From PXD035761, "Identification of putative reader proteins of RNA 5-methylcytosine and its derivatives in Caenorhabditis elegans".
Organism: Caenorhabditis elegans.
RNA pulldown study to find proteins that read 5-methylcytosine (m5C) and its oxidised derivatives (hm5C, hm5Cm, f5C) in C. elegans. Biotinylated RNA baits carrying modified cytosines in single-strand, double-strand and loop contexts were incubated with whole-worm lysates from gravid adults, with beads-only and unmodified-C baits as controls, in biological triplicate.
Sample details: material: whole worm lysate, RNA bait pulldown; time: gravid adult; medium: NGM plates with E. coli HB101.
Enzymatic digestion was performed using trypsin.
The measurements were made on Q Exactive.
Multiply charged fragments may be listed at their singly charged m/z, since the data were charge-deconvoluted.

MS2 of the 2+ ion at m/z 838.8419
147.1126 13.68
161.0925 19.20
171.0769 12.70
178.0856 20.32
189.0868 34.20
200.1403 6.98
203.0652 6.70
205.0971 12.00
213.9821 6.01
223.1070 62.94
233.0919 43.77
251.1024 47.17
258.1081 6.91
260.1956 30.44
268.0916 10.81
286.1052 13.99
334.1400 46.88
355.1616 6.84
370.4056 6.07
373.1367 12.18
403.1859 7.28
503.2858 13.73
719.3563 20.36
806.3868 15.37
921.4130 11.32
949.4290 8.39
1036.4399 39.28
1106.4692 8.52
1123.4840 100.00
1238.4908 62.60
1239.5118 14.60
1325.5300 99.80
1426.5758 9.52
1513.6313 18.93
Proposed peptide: YSTSDSS[+27.9949]DSSENELK - probable, 85%
Formula: C66H101N17O34
Calculated monoisotopic mass: 1675.6697 Da
Explained intensity: 83%
From protein: DUF4362 domain-containing protein (y62h9a.4, Q9XWT4)
Position in protein: 38-52
Species: Caenorhabditis elegans
Observed mass: 1675.669 Da
Identified fragments: y1+ at 147.1126, y2+ at 260.1956, y4+ at 503.2858, y6+ at 719.3563, y7+ at 806.3868, y8+ at 921.4130, y9+ at 1036.4399, y10+ at 1123.4840, y11+ at 1238.4908, y12+ at 1325.5300, y13+ at 1426.5758, b2+ at 251.1024, b2-H2O+ at 233.0919, b3-H2O+ at 334.1400, a2+ at 223.1070, internal ST-CO at 161.0925, internal ST-H2O at 171.0769, internal ST at 189.0868, internal SD at 203.0652, internal ENE at 373.1367